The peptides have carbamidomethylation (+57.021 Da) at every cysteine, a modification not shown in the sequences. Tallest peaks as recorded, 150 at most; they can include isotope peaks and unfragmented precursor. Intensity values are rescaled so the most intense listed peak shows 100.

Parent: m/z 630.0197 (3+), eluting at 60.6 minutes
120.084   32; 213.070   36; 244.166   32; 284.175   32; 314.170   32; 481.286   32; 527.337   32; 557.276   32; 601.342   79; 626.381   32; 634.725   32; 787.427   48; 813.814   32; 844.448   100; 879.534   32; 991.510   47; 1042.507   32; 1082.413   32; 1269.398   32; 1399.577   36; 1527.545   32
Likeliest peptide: LKADVVISAFGSVLEDPK, fairly confident
Modifications: none
Molecular formula: C86H142N20O27
Calculated mass: 1887.0353 Da
Precursor mass error: +1.0 ppm
Explained intensity: 43%
Bond coverage: 5 of 17
Organism: Mus musculus
Neutral mass: 1887.037 Da
Annotated peaks:
m/z 120.08: Imm-F
m/z 244.17: y2
m/z 314.17: int DVV
m/z 626.38: b6
m/z 787.43: y7
m/z 844.45: y8
m/z 879.53: b9-H2O
m/z 991.51: y9

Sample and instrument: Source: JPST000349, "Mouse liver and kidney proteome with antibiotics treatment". Sample: Mus musculus. Recorded for this sample: material: liver. Proteins were digested with trypsin. Data acquired on TripleTOF 5600.